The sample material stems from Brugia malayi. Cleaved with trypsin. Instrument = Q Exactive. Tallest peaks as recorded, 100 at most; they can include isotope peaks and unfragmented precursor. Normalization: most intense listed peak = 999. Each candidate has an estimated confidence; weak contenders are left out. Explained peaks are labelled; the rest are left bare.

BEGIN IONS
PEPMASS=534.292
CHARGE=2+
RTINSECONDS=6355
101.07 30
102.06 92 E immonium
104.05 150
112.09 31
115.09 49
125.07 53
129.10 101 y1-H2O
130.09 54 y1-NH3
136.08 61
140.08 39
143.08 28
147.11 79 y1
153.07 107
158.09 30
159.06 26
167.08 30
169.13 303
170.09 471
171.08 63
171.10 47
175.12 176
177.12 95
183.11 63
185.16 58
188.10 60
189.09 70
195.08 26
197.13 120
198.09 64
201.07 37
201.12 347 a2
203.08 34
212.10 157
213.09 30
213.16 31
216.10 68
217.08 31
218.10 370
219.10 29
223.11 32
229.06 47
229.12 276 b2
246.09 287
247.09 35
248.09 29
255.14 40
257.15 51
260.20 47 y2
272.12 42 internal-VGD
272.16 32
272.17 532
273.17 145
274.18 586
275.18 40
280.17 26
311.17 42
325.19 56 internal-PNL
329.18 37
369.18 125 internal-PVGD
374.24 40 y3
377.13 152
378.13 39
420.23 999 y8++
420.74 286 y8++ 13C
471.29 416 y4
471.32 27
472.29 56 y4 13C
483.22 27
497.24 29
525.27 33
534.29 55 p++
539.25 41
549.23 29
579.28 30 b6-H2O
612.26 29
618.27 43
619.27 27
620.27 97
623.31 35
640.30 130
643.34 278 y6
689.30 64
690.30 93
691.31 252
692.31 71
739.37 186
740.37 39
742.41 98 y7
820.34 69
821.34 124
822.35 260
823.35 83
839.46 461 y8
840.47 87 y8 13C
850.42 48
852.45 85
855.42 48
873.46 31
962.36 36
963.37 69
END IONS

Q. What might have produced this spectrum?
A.
1. VEPVGDPNLK [confident, 99%]
Probable co-eluting peptide: NMMAAC[+57.0215]DPR, 2+, precursor 533.22. Ions: y1 175.12, b2 246.09, y2 272.17, b3 377.13, y5 618.27, y6 689.30, y7 820.34